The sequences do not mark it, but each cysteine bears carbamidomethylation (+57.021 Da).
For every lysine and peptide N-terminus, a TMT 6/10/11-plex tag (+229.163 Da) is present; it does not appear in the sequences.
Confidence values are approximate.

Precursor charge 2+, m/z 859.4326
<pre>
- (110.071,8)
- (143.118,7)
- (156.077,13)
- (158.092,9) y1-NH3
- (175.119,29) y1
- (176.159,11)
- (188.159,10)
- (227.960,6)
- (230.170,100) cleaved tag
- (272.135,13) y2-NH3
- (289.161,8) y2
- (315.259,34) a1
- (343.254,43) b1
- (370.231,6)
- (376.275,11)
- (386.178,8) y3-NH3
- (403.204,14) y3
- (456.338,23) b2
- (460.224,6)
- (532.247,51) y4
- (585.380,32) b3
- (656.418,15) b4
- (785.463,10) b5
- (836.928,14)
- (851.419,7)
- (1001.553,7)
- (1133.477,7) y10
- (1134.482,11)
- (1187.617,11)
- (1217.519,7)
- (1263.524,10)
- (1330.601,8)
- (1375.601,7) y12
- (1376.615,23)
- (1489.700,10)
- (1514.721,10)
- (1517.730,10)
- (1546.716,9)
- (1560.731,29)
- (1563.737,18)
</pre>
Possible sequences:
1. LLEAT[Formyl]QSADENNR (prob. 85%)
2. LLEATQS[Formyl]ADENNR (prob. 5%)
Localization is not certain.
Calculated mass: 1716.8481 Da | Share of listed intensity explained: 60% | Cleavages seen: 9 of 12 | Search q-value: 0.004 | Protein: Tropomyosin-2 (Tm2, P09491) | Residues: 113-125 | Protein's organism: Drosophila melanogaster | Order not shown by the fragments: Q6-D9

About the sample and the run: The sample derives from Drosophila melanogaster. Recorded for this sample: material: embryos; time: 18-24 h after egg laying; extract: anti-HA immunoprecipitation; mixed conditions: BRWD3-HA IP and Oregon-R control IP, 3 replicates each. Proteolysis: trypsin. The spectra come from Orbitrap Fusion, and fragmentation was by HCD.